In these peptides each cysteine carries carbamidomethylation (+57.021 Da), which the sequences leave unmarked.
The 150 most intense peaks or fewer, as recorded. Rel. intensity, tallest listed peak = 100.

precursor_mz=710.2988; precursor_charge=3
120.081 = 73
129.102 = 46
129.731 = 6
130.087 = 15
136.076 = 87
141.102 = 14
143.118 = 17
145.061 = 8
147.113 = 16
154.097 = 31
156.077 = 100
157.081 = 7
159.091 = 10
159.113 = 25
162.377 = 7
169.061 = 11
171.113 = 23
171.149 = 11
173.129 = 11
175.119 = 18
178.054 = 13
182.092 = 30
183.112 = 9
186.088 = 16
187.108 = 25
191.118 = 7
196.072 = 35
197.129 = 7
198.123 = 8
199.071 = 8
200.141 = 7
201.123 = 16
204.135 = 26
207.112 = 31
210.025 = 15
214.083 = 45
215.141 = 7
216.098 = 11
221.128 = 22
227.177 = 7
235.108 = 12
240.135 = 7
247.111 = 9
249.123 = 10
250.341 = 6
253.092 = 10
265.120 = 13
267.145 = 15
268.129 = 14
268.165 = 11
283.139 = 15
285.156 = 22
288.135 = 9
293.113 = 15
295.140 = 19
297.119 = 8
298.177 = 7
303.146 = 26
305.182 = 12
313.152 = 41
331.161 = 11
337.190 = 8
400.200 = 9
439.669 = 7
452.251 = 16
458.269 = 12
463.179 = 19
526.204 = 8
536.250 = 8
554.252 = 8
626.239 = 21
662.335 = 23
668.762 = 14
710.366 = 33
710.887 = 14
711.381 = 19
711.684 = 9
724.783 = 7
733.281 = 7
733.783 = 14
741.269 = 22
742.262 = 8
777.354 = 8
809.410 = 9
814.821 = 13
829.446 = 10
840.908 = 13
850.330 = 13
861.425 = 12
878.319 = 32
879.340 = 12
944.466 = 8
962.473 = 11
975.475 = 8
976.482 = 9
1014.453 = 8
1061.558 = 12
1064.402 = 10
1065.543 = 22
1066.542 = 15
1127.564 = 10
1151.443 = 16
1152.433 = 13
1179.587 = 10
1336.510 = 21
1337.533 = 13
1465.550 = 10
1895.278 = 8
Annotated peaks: 120.081 imm F, 136.076 imm Y, 145.061 b2, 156.077 y1, 157.081 y1 iso1, 159.091 imm W, 214.083 b3-18, 303.146 y2, 313.152 b4-18, 331.161 b4, 439.669 y6^2, 463.179 y3, 526.204 internal SWHD, 626.239 y4, 668.762 y10^2, 724.783 y11-17^2, 733.281 y11^2, 741.269 y5, 814.821 y12^2, 850.330 y13^2, 878.319 y6, 1064.402 y7, 1151.443 y8, 1336.510 y10, 1465.550 y11
Possible peptides: {"GSSVVAYEGQSWHDYCFH": "confident, 99%"}
Chemical formula: C95H125N25O30S
Monoisotopic mass: 2127.8745 Da
Precursor mass error: +0.0 ppm
Matched intensity: 35%
Cleavages seen: 14 of 17
Order not shown by the fragments: G1-S2, S3-V4, G9-Q10

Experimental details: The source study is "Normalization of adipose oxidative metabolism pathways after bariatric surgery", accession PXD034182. The specimen is from Homo sapiens. Sample conditions: material: subcutaneous abdominal adipose tissue; clinical group: morbid obesity; time: baseline (at surgery). The digesting enzyme was trypsin. Peptides were fragmented with HCD and the spectra were recorded on Q Exactive HF.